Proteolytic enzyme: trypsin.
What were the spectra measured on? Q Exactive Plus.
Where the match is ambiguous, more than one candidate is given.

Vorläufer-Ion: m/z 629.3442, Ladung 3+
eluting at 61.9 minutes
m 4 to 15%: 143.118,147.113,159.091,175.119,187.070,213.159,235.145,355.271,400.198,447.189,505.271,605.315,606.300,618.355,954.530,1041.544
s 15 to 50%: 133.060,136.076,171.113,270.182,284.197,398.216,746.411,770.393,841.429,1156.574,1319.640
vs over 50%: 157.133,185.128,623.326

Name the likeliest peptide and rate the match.
1) ALLGIVYDSIAFPQHNK (99%)

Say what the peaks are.
147.113 y(1)
398.216 y(3)
623.326 y(5)
770.393 y(6)
841.429 y(7)
1041.544 y(9)
1156.574 y(10)
1319.640 y(11)
185.128 b(2)
606.300 y(5)-NH3
157.133 a(2)
143.118 int(LG-CO)
171.113 int(LG)
213.159 int(IV)
270.182 int(GIV)
284.197 int(LLG)
136.076 imm(Y)